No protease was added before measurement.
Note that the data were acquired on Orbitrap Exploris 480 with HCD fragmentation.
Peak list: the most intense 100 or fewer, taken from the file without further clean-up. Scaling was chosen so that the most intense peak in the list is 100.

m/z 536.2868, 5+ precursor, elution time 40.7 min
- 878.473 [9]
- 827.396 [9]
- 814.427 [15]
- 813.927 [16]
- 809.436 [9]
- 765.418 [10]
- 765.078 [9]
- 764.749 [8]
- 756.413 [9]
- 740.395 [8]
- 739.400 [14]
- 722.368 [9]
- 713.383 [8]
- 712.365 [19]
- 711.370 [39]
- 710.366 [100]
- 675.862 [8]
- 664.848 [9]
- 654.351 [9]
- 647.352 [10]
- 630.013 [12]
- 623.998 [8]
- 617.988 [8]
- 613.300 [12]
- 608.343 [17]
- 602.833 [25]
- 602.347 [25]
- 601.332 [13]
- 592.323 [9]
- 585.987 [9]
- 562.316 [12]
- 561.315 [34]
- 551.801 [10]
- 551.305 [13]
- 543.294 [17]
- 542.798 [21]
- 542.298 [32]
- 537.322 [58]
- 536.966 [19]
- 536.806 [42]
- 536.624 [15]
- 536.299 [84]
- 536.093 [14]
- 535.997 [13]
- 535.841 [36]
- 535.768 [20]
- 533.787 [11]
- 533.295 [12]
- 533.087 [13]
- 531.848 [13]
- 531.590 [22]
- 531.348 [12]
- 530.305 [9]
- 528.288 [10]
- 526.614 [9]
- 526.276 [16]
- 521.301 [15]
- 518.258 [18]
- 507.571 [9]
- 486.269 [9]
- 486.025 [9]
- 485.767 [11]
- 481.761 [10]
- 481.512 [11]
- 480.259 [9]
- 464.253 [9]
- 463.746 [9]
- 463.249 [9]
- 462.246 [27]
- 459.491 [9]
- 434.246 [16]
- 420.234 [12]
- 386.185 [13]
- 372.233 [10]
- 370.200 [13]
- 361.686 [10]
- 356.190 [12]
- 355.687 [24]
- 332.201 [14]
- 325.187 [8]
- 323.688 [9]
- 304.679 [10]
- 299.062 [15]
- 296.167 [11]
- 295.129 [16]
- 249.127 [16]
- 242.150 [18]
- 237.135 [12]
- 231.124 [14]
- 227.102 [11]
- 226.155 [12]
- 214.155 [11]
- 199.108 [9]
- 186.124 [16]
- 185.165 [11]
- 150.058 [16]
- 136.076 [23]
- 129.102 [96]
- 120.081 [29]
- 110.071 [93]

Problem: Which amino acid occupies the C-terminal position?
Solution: Methionine, i.e. M.

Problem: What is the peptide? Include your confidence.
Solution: KKDVHMPKHPELADKNVPNLHVM (99%)

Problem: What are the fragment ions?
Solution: 150.058 [y1], 249.127 [y2], 386.185 [y3], 710.366 [y6], 355.687 [y6++], 809.436 [y7], 462.246 [y8++], 675.862 [y12++], 740.395 [y13++], 526.276 [y14+++], 129.102 [b2++], 304.679 [b5++], 739.400 [b6], 370.200 [b6++], 551.305 [b9++], 756.413 [b13++], 813.927 [b14++], 764.749 [b20+++], 296.167 [b5-NH3++], 722.368 [b6-NH3], 361.686 [b6-NH3++], 542.298 [b9-H2O++], 199.108 [int PE-CO], 226.155 [int PK], 227.102 [int PE], 237.135 [int VH], 325.187 [int PNL], 480.259 [int KDVH], 561.315 [int PNLHV], 654.351 [int PELADK], 110.071 [H immonium], 356.190 [y6++ M+1], 526.614 [y14+++ M+1], 542.798 [b9-H2O++ M+1], 551.801 [b9++ M+1], 562.316 [int PNLHV M+1], 711.370 [y6 M+1], 765.078 [b20+++ M+1], 765.418 [b20+++ M+2], 814.427 [b14++ M+1]

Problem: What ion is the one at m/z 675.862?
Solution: m/z 675.862 represents y12++, namely the last 12 residues (LADKNVPNLHVM), charge 2+.

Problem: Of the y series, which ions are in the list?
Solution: y1, y2, y3, y6, y7, y8, y12, y13 and y14.

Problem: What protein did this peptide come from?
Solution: Putative ribosomal protein eS10-like (RPS10P5, Q9NQ39, Homo sapiens), residues 24 to 46 (other genes whose proteins hold it: 1).

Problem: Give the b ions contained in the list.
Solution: b2, b5, b6, b9, b13, b14 and b20.